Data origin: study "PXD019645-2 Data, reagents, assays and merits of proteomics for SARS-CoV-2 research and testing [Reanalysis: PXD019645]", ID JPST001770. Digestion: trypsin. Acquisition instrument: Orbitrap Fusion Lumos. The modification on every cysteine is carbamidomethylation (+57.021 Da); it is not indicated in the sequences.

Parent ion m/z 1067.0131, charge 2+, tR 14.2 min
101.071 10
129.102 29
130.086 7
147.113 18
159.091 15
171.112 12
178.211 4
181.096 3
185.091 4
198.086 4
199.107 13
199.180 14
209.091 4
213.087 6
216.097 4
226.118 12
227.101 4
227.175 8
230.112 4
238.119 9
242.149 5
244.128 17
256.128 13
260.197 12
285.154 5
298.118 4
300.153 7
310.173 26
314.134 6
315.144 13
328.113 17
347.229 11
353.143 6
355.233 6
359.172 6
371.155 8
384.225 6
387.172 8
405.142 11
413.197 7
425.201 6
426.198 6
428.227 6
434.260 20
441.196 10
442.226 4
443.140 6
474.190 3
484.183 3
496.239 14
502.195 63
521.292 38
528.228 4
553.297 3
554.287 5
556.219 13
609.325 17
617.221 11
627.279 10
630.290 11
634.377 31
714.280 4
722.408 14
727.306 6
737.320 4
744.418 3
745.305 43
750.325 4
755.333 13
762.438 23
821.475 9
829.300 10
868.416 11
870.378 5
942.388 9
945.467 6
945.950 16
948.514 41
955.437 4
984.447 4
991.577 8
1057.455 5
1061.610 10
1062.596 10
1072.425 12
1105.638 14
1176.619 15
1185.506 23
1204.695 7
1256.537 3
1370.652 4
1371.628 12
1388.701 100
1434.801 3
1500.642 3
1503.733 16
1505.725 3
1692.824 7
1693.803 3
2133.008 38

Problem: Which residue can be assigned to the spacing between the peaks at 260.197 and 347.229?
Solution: gap=87.032; residue=serine (S); residue mass=87.032

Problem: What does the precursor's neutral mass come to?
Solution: 2132.012 Da, i.e. (m/z − 1.00728) × 2.

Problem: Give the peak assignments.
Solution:
147.113,y(1)
260.197,y(2)
347.229,y(3)
434.260,y(4)
521.292,y(5)
634.377,y(6)
762.438,y(7)
948.514,y(8)
1176.619,y(10)
1388.701,y(12)
1503.733,y(13)
244.128,b(2)
442.226,b(4)
630.290,b(6)
1072.425,b(10)
1185.506,b(11)
750.325,b(13)^2
129.102,y(1)-H2O
130.086,y(1)-NH3
744.418,y(7)-H2O
226.118,b(2)-H2O
227.101,b(2)-NH3
425.201,b(4)-NH3
727.306,b(7)-H2O
2133.008,p
171.112,internal PT-CO
181.096,internal PT-H2O
185.091,internal DP-CO
199.107,internal PT
213.087,internal DP
238.119,internal PTG-H2O
242.149,internal QL
256.128,internal PTG
314.134,internal DPT
315.144,internal WQ
328.113,internal DPD
371.155,internal DPTG
387.172,internal PTGM
405.142,internal TGMD
428.227,internal IWQ
441.196,internal PDDI
443.140,internal DPDD
502.195,internal PTGMD
627.279,internal PDDIW
755.333,internal PDDIWQ
101.071,Q immonium
159.091,W immonium

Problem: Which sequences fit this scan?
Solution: KDPTGMDPDDIWQLSSSLK
P(correct): 99%
Other contenders: nothing close

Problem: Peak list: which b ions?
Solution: b2, b4, b6, b10, b11 and b13.